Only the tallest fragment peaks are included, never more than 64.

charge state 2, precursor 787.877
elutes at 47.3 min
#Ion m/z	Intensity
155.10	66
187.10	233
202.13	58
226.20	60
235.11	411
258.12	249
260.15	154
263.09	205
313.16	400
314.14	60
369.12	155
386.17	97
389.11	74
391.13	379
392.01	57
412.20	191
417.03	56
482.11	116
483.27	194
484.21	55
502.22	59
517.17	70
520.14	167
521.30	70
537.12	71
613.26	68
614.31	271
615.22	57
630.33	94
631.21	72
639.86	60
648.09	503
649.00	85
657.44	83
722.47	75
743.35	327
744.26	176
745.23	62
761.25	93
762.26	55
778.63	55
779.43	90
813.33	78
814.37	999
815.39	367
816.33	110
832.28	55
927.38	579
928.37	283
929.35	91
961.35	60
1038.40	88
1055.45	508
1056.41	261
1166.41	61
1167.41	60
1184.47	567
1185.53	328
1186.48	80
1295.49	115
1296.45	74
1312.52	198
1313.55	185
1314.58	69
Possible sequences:
1. MMQEQLAEMAVSAK[+8.0142]: 0.99
Modifications: a heavy SILAC label on K14
Calculated mass: 1573.7394 Da
Share of listed intensity explained: 77%
Protein match: Collagen type IX alpha 2 chain (COL9A2, A0A4X1VU67)
Species: Sus scrofa
Precursor neutral mass: 1573.739 Da
Peak identities: y8 at 814.37, y9 at 927.38, y11 at 1184.47, y10 at 1055.45, b5 at 648.09, a2 at 235.11, y3 at 313.16, b3 at 391.13, y8 M+1 at 815.39, y11 M+1 at 1185.53, y7 at 743.35, y9 M+1 at 928.37, y6 at 614.31, y10 M+1 at 1056.41, b2 at 263.09, y12 at 1312.52, y5 at 483.27, y4 at 412.20, y12 M+1 at 1313.55, b4 at 520.14, y12-NH3 at 1295.49, b5-H2O at 630.33, b6 at 761.25, y10-NH3 at 1038.40, b5 M+1 at 649.00, y13++ at 722.47, y12-NH3 M+1 at 1296.45, b4 M+1 at 521.30, y1 at 155.10, b8 at 961.35, y2 at 226.20, b4-H2O at 502.22, y6 M+1 at 615.22, b3 M+1 at 392.01, b6 M+1 at 762.26, y5 M+1 at 484.21, b7 at 832.28

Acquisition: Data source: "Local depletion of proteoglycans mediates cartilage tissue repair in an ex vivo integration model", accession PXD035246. Species: Sus scrofa domesticus. Porcine articular cartilage explants were injured (cut) or left uninjured and cultured to study how damaged cartilage surfaces integrate. Newly synthesized proteins were labelled by pulsed SILAC (heavy arginine and lysine for 7 days after a light pre-culture) and the integration tissue was analysed by proteomics. Recorded for this sample: material: articular cartilage explant; medium: SILAC DMEM with 10% dialyzed FBS, heavy arginine and lysine. Digestion was done with trypsin. Acquired on Orbitrap Fusion Lumos with HCD. Expect fragment mass errors of up to 0.5 m/z.